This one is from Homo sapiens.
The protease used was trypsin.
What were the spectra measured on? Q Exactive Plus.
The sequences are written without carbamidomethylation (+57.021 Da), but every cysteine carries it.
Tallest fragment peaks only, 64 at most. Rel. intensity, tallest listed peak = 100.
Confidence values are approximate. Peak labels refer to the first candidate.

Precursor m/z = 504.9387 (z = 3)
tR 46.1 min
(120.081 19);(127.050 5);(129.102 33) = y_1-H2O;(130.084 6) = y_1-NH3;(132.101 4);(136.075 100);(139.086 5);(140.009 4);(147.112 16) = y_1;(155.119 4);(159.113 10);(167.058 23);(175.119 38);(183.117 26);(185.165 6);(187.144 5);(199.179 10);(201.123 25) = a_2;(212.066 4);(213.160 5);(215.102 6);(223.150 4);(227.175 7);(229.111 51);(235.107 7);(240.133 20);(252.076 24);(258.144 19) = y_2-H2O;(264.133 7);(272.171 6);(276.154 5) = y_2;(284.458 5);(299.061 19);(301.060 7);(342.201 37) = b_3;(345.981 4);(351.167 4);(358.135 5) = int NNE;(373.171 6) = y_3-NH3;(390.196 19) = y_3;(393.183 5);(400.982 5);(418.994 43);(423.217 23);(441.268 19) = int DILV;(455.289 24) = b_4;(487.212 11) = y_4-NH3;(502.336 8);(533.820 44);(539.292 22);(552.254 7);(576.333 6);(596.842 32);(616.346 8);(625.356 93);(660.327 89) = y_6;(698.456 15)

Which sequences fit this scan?
LDILVNNAGVNNEK (99%)